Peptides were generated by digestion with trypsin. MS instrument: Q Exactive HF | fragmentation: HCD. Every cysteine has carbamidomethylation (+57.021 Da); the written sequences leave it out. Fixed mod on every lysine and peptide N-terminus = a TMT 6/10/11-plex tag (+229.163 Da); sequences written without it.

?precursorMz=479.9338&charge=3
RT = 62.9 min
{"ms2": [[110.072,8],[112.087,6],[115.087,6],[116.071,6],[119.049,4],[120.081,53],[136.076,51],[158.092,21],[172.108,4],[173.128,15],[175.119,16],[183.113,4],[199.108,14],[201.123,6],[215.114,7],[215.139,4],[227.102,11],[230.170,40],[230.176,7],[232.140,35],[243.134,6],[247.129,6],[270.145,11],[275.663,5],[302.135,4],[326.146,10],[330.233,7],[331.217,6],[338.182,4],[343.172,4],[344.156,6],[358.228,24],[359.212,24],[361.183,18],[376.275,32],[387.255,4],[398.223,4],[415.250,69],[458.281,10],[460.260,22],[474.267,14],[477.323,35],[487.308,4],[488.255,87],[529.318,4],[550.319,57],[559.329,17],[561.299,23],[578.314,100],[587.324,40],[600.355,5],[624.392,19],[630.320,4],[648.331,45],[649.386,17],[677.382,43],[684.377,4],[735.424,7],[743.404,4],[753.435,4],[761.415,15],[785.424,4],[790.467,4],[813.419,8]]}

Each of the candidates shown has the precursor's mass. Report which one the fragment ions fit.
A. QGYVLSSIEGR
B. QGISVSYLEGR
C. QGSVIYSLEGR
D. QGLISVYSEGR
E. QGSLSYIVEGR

A = QGYVLSSIEGR. How many b and y ions match? 12 for A, 6 for B, 7 for C, 5 for D and 6 for E.

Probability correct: 99%
Matched peaks:
imm R-NH3 112.087
imm Y 136.076
y_1-NH3 158.092
int LS-CO 173.128
y_1 175.119
int LS-H2O 183.113
int LS 201.123
y_2-NH3 215.114
int IE-CO 215.139
intact tag 230.170
y_2 232.140
int IE 243.134
a_1 330.233
y_3-H2O 343.172
y_3-NH3 344.156
b_1 358.228
y_3 361.183
a_2 387.255
b_2-NH3 398.223
b_2 415.250
y_4 474.267
a_3 550.319
y_5 561.299
b_3 578.314
y_6-H2O 630.320
y_6 648.331
a_4 649.386
b_4 677.382
y_7-H2O 743.404
y_7 761.415
b_5 790.467